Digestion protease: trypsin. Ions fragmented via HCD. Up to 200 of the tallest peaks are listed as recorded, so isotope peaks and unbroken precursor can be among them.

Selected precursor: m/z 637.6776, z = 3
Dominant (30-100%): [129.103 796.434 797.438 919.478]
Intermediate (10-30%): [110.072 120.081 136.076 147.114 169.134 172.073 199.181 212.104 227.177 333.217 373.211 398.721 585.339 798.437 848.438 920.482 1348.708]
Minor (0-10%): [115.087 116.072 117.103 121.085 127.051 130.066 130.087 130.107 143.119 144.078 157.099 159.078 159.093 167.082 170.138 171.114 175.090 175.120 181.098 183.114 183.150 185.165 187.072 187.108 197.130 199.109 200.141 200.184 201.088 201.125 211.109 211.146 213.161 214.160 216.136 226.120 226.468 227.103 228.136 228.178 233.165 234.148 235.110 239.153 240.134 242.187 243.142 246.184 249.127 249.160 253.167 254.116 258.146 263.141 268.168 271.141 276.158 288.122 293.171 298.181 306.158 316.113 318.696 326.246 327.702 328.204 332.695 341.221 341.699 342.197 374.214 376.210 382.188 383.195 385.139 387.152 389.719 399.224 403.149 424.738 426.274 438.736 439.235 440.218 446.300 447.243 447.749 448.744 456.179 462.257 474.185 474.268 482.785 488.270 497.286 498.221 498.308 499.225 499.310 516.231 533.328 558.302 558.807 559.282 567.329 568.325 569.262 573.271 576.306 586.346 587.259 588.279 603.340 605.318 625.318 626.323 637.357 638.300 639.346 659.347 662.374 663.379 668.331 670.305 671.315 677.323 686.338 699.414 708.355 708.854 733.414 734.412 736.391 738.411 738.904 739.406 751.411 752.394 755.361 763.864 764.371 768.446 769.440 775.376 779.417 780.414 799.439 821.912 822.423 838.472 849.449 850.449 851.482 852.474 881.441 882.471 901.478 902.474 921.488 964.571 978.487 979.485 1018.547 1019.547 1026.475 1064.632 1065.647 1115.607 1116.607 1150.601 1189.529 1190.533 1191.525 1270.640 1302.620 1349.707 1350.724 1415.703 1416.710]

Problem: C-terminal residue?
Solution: Lysine, symbol K.

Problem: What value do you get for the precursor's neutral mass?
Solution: Multiplying (m/z − 1.00728) by 3 gives a neutral mass of 1910.011 Da.

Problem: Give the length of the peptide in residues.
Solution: Residue count: 18.

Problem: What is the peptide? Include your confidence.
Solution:
1) LRLDSPNPVADAESIVSK (confidence 99%)

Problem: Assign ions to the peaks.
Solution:
ion	m/z
y(1)	147.11
y(2)	234.15
y(3)	333.22
y(4)	446.30
y(5)	533.33
y(6)	662.37
y(7)	733.41
y(8)	848.44
y(9)	919.48
y(10)	1018.55
y(11)	1115.61
y(11)²⁺	558.30
b(4)	498.31
b(5)	585.34
b(5)²⁺	293.17
b(6)²⁺	341.70
b(7)	796.43
b(7)²⁺	398.72
b(8)²⁺	447.24
y(1)-H2O	129.10
y(1)-NH3	130.09
y(2)-H2O	216.14
y(9)-H2O	901.48
b(2)-NH3	253.17
b(5)-H2O	567.33
b(6)-H2O²⁺	332.70
b(7)-NH3	779.42
b(7)-H2O²⁺	389.72
b(8)-NH3²⁺	438.74
b(9)-NH3²⁺	488.27
PVA internal	268.17
AES internal	288.12
DAE internal	316.11
PVAD internal	383.20
ADAE internal	387.15
DAES internal	403.15
y(1)-H2O 13C	130.11
b(6)²⁺ 13C	342.20
b(7)²⁺ 13C	399.22
b(8)-NH3²⁺ 13C	439.24
b(8)²⁺ 13C	447.75
b(4) 13C	499.31
y(11)²⁺ 13C	558.81
b(5) 13C	586.35
y(6) 13C	663.38
y(7) 13C	734.41
b(7)-NH3 13C	780.41
b(7) 13C	797.44
b(7) 13C2	798.44
b(7) 13C3	799.44
y(8) 13C	849.45
y(8) 13C2	850.45
y(9)-H2O 13C	902.47
y(9) 13C	920.48
y(9) 13C2	921.49
y(10) 13C	1019.55
y(11) 13C	1116.61

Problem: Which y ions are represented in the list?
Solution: y1, y2, y3, y4, y5, y6, y7, y8, y9, y10 and y11.

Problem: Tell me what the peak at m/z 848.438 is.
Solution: The ion y(8) gives the peak at m/z 848.438; it corresponds to the last 8 residues (DAESIVSK), charge 1+.

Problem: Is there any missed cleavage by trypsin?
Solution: 1, after R2.

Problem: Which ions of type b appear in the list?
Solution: b4, b5, b6, b7 and b8.